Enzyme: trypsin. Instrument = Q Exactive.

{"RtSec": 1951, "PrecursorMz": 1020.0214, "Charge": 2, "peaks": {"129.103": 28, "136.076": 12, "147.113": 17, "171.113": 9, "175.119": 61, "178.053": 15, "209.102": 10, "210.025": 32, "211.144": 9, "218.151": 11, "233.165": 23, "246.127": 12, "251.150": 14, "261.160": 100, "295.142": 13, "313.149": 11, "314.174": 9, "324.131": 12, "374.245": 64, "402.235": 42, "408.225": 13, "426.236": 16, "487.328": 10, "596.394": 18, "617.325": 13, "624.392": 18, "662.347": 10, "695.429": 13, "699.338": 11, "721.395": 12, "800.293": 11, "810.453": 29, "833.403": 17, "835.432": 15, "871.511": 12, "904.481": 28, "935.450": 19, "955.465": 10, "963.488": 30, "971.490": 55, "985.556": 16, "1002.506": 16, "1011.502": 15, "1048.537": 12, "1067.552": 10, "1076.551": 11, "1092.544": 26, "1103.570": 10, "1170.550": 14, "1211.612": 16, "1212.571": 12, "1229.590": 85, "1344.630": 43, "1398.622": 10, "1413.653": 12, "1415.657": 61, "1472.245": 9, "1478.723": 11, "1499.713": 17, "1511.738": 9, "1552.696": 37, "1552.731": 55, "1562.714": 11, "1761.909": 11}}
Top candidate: IFILHADHEQNASTSTVR, 99%
PTMs: none; Formula: C88H139N27O29; Calculated mass: 2038.0232 Da; Share of listed intensity explained: 53%; Precursor neutral mass: 2038.028 Da; Residues whose order the peaks leave open: I1-F2, A12-V17
Peak labels:
y1+: 175.119
internal-HA: 209.102
a2+: 233.165
internal-LH: 251.150
b2+: 261.160
internal-HAD: 324.131
b3+: 374.245
b4+: 487.328
a5+: 596.394
b5+: 624.392
b6+: 695.429
y7+: 721.395
b7+: 810.453
y15++: 833.403
y8+: 835.432
y9+: 963.488
p-NH3++: 1011.502
b9+: 1076.551
y10+: 1092.544
y11-NH3+: 1212.571
y11+: 1229.590
y12+: 1344.630
y13-NH3+: 1398.622
y13+: 1415.657
y14+: 1552.696